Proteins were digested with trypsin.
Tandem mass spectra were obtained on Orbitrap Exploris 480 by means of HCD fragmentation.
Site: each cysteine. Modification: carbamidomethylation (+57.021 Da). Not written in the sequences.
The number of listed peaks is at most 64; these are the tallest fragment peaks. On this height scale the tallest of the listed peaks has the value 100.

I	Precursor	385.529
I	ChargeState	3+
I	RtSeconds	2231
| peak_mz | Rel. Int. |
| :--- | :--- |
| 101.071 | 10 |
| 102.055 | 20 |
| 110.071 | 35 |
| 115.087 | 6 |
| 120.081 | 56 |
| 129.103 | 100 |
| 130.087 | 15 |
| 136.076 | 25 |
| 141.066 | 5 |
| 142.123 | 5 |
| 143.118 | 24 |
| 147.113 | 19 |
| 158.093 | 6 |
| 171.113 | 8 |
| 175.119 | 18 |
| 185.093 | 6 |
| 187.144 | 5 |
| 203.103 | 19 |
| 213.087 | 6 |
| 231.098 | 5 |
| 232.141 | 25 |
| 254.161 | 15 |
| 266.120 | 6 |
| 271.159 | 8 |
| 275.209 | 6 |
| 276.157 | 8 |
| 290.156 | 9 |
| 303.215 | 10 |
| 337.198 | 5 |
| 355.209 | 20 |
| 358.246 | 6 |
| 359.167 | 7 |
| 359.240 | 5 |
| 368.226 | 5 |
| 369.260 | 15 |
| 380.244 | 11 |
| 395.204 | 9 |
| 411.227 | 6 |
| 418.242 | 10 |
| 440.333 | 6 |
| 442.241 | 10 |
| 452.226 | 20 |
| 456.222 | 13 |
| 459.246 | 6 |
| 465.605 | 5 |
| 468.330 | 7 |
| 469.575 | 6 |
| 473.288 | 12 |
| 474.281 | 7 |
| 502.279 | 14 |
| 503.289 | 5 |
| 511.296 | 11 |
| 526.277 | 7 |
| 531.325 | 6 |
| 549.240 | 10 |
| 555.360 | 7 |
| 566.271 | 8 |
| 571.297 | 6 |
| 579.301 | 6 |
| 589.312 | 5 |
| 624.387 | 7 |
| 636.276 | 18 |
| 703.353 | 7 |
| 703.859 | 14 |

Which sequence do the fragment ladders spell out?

The 3+ precursor ion, m/z 385.529, has neutral mass 1153.565 Da.

y ladder as read from the C-terminus, with water plus a proton (19.018) as the base:
y1 175.119: +156.101 = R
y2 232.141: +57.022 = G
y3 395.204: +163.063 = Y
y4 452.226: +57.022 = G
y5 566.271: +114.045 = N
Step from the final y ion to the whole peptide (MH+): 588.30 = a gap (residues unknown)

b series, N-terminal residue first, counted from a proton (1.007):
b2 254.161: +253.154 = tentatively P + R, order unknown
b3 355.209: +101.048 = T
b4 502.279: +147.070 = F
b5 589.312: +87.033 = S
b6 703.353: +114.041 = N

Sequence with mass gaps: (253.154 Da)TFSNGYGR.

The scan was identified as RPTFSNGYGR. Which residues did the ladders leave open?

Gap 253.154 -> RP (253.154)
Peptide mass: 1153.563 Da (calculated).

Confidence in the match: secure, 99%
Marked peaks:
120.08  F immonium
136.08  Y immonium
232.14  y2
355.21  b3
452.23  y4
175.12  y1
636.28  y6-17
254.16  b2
502.28  b4
549.24  y5-17
395.20  y3
566.27  y5
474.28  a4
703.35  b6
571.30  b5-18
158.09  y1-17
589.31  b5
337.20  b3-18